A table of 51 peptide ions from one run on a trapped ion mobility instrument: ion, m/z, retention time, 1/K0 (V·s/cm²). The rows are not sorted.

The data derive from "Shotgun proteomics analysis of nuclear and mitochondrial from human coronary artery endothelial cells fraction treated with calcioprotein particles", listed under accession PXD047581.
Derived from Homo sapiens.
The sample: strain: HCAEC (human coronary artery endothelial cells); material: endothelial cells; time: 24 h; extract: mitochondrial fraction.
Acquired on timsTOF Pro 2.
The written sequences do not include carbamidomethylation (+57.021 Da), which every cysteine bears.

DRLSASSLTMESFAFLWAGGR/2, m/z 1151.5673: 51.6 min, 1/K0 1.257
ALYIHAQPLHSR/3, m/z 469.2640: 13.5 min, 1/K0 0.791
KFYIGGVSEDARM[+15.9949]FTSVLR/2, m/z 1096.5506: 43.9 min, 1/K0 1.246
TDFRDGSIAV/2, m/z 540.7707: 23.8 min, 1/K0 0.824
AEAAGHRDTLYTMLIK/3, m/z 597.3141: 25.4 min, 1/K0 0.827
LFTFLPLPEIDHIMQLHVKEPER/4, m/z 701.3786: 50.6 min, 1/K0 0.946
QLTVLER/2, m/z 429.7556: 16.8 min, 1/K0 0.772
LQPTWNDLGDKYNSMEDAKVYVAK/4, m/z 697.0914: 33.1 min, 1/K0 0.927
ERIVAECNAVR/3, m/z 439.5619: 9.9 min, 1/K0 0.757
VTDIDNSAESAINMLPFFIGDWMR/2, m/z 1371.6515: 54.5 min, 1/K0 1.351
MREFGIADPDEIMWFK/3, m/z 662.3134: 46.7 min, 1/K0 0.832
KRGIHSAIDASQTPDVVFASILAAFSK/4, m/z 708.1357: 51.0 min, 1/K0 0.863
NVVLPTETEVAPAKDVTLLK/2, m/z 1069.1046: 38.0 min, 1/K0 1.280
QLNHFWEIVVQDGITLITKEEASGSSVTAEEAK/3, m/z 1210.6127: 52.5 min, 1/K0 1.317
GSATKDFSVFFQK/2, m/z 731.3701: 29.4 min, 1/K0 1.011
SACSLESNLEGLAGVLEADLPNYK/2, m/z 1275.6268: 52.3 min, 1/K0 1.327
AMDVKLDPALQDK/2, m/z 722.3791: 23.2 min, 1/K0 1.007
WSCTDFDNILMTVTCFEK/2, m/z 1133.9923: 52.4 min, 1/K0 1.233
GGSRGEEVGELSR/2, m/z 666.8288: 8.7 min, 1/K0 0.925
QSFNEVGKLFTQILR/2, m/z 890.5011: 46.4 min, 1/K0 1.170
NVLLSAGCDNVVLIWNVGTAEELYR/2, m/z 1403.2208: 51.9 min, 1/K0 1.388
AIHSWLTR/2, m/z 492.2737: 15.2 min, 1/K0 0.834
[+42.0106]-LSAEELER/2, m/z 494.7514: 18.3 min, 1/K0 0.825
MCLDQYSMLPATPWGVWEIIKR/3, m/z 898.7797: 52.0 min, 1/K0 0.978
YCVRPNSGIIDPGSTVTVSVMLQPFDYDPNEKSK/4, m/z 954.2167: 46.0 min, 1/K0 1.127
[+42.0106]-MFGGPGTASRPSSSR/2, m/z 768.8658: 18.8 min, 1/K0 1.090
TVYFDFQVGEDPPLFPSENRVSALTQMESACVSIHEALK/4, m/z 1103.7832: 50.6 min, 1/K0 1.229
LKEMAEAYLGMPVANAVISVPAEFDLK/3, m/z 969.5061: 51.1 min, 1/K0 1.015
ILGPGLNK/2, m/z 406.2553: 15.1 min, 1/K0 0.748
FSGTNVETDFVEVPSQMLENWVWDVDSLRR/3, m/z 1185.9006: 53.7 min, 1/K0 1.208
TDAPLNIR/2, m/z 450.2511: 16.6 min, 1/K0 0.803
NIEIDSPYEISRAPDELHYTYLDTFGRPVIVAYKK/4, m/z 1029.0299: 44.0 min, 1/K0 1.088
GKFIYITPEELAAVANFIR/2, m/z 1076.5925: 51.7 min, 1/K0 1.225
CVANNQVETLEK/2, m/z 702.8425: 13.8 min, 1/K0 0.965
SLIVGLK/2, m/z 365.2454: 23.9 min, 1/K0 0.723
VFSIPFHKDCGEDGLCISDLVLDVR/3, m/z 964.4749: 48.2 min, 1/K0 1.004
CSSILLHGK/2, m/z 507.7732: 10.1 min, 1/K0 0.842
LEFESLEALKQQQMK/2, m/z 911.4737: 32.0 min, 1/K0 1.205
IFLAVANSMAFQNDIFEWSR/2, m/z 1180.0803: 52.1 min, 1/K0 1.281
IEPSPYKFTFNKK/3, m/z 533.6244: 19.2 min, 1/K0 0.804
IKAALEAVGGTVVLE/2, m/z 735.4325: 37.2 min, 1/K0 0.992
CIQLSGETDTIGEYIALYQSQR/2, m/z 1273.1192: 46.8 min, 1/K0 1.304
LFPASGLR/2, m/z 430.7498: 22.0 min, 1/K0 0.763
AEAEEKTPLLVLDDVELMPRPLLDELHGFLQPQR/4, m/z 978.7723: 52.7 min, 1/K0 1.075
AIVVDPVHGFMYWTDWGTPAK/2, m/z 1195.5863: 50.4 min, 1/K0 1.296
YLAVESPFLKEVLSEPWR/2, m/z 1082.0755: 50.2 min, 1/K0 1.256
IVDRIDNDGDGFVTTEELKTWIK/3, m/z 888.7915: 41.3 min, 1/K0 1.007
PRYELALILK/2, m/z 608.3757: 32.8 min, 1/K0 0.924
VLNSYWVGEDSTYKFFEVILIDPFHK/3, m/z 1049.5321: 52.8 min, 1/K0 1.206
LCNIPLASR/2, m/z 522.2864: 20.4 min, 1/K0 0.827
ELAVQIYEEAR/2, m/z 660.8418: 28.8 min, 1/K0 0.943